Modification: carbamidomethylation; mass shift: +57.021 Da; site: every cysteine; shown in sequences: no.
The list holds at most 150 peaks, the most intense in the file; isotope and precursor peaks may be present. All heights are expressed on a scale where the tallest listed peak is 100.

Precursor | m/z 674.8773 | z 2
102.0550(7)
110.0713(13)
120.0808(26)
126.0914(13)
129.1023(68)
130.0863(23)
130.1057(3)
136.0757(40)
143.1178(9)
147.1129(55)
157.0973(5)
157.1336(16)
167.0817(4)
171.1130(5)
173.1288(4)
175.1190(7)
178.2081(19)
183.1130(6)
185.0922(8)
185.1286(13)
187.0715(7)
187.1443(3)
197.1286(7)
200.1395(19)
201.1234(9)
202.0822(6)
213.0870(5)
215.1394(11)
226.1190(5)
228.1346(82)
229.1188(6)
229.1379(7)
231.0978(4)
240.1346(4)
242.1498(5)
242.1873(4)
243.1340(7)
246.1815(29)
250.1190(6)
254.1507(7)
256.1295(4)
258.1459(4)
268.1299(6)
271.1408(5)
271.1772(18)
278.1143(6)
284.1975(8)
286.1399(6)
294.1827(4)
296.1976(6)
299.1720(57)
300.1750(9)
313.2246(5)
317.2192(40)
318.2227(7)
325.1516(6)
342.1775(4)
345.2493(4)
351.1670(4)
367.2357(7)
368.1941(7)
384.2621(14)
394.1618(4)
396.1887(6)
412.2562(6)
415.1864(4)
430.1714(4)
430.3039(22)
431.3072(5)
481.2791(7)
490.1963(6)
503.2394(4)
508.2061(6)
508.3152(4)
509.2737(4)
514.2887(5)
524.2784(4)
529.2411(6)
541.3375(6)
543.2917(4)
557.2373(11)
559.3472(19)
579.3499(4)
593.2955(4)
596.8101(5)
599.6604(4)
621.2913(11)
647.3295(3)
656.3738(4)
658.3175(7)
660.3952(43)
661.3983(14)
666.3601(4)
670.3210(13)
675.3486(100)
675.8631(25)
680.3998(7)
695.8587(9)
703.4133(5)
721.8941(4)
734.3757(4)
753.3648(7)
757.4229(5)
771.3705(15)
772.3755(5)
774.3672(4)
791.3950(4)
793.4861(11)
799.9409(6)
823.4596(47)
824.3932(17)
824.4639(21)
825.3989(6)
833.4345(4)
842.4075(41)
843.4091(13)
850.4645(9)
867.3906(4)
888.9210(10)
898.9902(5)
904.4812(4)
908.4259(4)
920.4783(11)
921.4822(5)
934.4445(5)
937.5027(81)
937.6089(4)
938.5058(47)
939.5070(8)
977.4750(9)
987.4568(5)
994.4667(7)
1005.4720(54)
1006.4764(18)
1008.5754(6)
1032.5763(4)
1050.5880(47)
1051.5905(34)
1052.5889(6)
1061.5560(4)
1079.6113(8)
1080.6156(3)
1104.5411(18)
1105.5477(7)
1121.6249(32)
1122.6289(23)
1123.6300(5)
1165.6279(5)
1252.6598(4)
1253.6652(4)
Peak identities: y1-H2O (129.1023), y1-NH3 (130.0863), y1-H2O+i (130.1057), a1 (143.1178), y1 (147.1129), b1 (171.1130), y2-H2O (242.1873), b2 (284.1975), y3 (317.2192), y3+i (318.2227), a3 (384.2621), b3 (412.2562), y4 (430.3039), y4+i (431.3072), b4-NH3 (508.3152), y8-NH3 (920.4783), y8-NH3+i (921.4822)
Interpretation: (ac)-KIQLINS(ph)LGIK (likely, 70%); or K(ac)IQLINS(ph)LGIK (long shot, 20%)
Observed mass: 1347.740 Da

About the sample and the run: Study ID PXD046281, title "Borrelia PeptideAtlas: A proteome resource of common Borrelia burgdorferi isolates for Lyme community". Sample species: Borreliella burgdorferi. The sample: run type: fraction series; strain: B31-5A4; extract: total proteome, high pH reversed-phase fractionation; fraction: fraction 5.